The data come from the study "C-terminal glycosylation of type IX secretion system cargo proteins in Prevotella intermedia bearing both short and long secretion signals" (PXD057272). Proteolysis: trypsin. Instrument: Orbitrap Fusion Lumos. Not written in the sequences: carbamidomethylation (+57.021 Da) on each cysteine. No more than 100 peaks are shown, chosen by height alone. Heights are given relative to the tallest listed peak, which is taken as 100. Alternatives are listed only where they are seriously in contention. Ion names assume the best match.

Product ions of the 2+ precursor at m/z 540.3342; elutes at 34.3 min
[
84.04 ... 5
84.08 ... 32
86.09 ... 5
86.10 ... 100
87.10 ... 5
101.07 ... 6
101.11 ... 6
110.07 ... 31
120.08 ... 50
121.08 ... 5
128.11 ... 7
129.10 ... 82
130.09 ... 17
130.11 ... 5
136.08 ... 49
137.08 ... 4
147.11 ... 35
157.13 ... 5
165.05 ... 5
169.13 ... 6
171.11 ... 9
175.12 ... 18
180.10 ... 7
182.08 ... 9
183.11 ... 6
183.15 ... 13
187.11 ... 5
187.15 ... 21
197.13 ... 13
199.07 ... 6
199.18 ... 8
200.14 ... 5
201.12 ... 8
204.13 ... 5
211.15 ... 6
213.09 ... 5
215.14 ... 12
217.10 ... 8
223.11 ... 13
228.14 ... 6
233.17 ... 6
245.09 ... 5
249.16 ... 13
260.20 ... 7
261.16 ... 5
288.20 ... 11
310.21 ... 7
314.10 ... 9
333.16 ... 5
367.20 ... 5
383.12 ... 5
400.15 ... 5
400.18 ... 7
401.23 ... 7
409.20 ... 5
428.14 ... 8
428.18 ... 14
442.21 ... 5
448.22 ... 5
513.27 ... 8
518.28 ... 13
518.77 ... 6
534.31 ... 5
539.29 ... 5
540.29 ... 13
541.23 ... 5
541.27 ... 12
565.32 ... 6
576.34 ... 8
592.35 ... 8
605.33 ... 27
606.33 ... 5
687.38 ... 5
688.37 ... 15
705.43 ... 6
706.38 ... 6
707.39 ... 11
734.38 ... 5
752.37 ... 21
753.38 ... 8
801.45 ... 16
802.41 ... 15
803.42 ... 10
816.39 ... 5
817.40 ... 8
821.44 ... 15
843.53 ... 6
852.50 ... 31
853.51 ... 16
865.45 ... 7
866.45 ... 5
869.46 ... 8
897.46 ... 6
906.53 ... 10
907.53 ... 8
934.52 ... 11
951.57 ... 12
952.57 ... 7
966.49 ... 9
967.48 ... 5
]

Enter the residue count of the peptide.
It has 9 residues.

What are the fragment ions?
L/I immonium = 86.10, y1-H2O = 129.10, F immonium = 120.08, y1 = 147.11, K-NH3 immonium = 84.08, y7 = 852.50, y1-NH3 = 130.09, y7+i = 853.51, y8 = 951.57, y5 = 592.35, y2 = 260.20, y8+i = 952.57, b2-NH3 = 211.15, Q immonium = 101.07, y6 = 705.43, a1 = 101.11, F immonium+i = 121.08, int. GQF = 333.16, L/I immonium+i = 87.10, y1-H2O+i = 130.11, Q-NH3 immonium = 84.04

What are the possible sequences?
KVFIGQFIK
Est. probability: 99%
Runners-up: none close

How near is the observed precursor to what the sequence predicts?
Calculated m/z 540.3342 implies an error of -0.1 ppm.

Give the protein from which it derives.
corrinoid adenosyltransferase (PIOMA14_II_0663, A0A0T7APW9), residues 39 to 47 (other genes whose proteins hold it: 13).

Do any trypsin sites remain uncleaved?
1, namely after K1.

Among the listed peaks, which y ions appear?
y1, y2, y5, y6, y7 and y8.